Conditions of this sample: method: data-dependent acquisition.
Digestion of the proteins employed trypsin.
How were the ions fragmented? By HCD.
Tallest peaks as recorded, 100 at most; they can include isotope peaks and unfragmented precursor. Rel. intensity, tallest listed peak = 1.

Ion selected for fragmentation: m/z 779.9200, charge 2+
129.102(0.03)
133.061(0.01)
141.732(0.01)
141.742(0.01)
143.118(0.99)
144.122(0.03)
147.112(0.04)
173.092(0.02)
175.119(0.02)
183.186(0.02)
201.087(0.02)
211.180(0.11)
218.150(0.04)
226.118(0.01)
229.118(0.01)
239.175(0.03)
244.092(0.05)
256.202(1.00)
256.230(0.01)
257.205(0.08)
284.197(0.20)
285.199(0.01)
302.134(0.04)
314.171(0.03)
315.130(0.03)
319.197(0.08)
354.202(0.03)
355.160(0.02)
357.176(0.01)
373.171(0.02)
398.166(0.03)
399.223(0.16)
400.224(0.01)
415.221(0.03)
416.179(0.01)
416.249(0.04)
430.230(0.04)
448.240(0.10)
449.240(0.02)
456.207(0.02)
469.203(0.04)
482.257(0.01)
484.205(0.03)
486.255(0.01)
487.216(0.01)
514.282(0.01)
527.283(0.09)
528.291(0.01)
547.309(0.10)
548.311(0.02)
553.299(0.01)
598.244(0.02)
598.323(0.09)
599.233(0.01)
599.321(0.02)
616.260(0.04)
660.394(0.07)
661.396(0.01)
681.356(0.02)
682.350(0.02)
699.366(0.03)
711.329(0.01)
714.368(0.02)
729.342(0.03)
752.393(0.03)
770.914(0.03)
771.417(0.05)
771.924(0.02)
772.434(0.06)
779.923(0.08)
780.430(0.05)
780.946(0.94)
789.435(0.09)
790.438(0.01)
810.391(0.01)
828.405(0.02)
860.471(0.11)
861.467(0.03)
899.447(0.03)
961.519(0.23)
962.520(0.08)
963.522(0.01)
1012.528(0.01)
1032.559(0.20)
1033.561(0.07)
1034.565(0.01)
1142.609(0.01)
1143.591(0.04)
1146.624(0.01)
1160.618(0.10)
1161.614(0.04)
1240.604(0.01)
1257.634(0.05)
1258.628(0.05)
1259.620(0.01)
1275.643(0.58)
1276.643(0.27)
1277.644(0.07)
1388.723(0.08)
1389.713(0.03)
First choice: [Carbamidomethyl]-LIDQATAEIVETAK (0.75)
Fragment ions: 129.10 is y1-H2O, 143.12 is a1, 144.12 is a1 isotope, 147.11 is y1, 173.09 is internal AT, 201.09 is internal AE, 218.15 is y2, 229.12 is internal ID, 244.09 is internal DQ, 256.20 is a2, 257.21 is a2 isotope, 284.20 is b2, 285.20 is b2 isotope, 302.13 is internal TAE, 314.17 is internal AEI, 315.13 is internal DQA, 319.20 is y3, 357.18 is internal IDQ, 373.17 is internal ATAE, 399.22 is b3, 400.22 is b3 isotope, 415.22 is internal TAEI, 416.18 is internal DQAT, 430.23 is y4-H2O, 448.24 is y4, 449.24 is y4 isotope, 527.28 is b4, 528.29 is b4 isotope, 547.31 is y5, 548.31 is y5 isotope, 598.32 is b5, 599.32 is b5 isotope, 660.39 is y6, 661.40 is y6 isotope, 681.36 is b6-H2O, 699.37 is b6, 752.39 is b7-H2O, 770.91 is p-H2O^2, 771.42 is p-H2O^2 isotope, 771.92 is p-H2O^2 2nd isotope, 779.92 is p^2, 780.43 is p^2 isotope, 789.44 is y7, 790.44 is y7 isotope, 860.47 is y8, 861.47 is y8 isotope, 899.45 is b8, 961.52 is y9, 962.52 is y9 isotope, 963.52 is y9 2nd isotope, 1012.53 is b9, 1032.56 is y10, 1033.56 is y10 isotope, 1034.57 is y10 2nd isotope, 1142.61 is y11-H2O, 1143.59 is y11-NH3, 1160.62 is y11, 1161.61 is y11 isotope, 1257.63 is y12-H2O, 1258.63 is y12-H2O isotope, 1275.64 is y12, 1276.64 is y12 isotope, 1277.64 is y12 2nd isotope, 1388.72 is y13